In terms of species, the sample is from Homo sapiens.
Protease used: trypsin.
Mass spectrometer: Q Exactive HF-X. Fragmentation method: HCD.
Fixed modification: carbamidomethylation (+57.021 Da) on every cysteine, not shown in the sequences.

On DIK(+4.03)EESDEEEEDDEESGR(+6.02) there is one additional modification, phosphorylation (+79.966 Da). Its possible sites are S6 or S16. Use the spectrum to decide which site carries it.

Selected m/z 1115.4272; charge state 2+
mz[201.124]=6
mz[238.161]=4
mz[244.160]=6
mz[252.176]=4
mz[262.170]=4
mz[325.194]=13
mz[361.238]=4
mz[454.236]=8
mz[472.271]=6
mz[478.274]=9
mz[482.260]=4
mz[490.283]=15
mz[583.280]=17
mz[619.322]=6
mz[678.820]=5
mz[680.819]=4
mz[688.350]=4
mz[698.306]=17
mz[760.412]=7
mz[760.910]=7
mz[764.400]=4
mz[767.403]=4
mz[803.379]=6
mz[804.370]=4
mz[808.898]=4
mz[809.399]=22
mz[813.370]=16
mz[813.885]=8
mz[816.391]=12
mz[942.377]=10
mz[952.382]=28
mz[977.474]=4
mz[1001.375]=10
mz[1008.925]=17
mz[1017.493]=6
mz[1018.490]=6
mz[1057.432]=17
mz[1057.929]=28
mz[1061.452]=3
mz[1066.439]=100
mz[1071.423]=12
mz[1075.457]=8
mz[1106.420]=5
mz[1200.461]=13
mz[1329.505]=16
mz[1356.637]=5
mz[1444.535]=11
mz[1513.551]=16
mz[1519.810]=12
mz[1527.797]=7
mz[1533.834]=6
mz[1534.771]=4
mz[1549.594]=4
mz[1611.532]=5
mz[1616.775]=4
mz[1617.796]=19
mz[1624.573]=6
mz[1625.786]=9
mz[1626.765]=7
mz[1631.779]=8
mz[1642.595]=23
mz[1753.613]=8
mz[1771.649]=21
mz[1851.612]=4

Answer: S6 (DIK(+4.03)EES(+79.97)DEEEEDDEESGR(+6.02)). The assignment to S6 agrees with y5 at 583.280, y6 at 698.306 and y11 at 1329.505, while the assignment to S16 does not.

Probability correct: 99%
Annotated peaks:
| m/z | ion |
|---|---|
| 201.124 | a2 |
| 238.161 | y2 |
| 244.160 | int(K(+4.03)E-H2O) |
| 262.170 | int(K(+4.03)E) |
| 325.194 | y3 |
| 361.238 | b3 |
| 454.236 | y4 |
| 472.271 | b4-H2O |
| 490.283 | b4 |
| 583.280 | y5 |
| 619.322 | b5 |
| 688.350 | b6-H3PO4 |
| 698.306 | y6 |
| 803.379 | b7-H3PO4 |
| 942.377 | y8 |
| 952.382 | y16-H3PO4++ |
| 1001.375 | y16++ |
| 1008.925 | y17-H3PO4++ |
| 1061.452 | b9-H3PO4 |
| 1066.439 | p-H3PO4++ |
| 1071.423 | y9 |
| 1106.420 | p-H2O++ |
| 1200.461 | y10 |
| 1329.505 | y11 |
| 1444.535 | y12 |
| 1513.551 | y13-H3PO4 |
| 1549.594 | b13-H3PO4 |
| 1611.532 | y13 |
| 1642.595 | y14-H3PO4 |
| 1771.649 | y15-H3PO4 |
| 1851.612 | y15-H2O |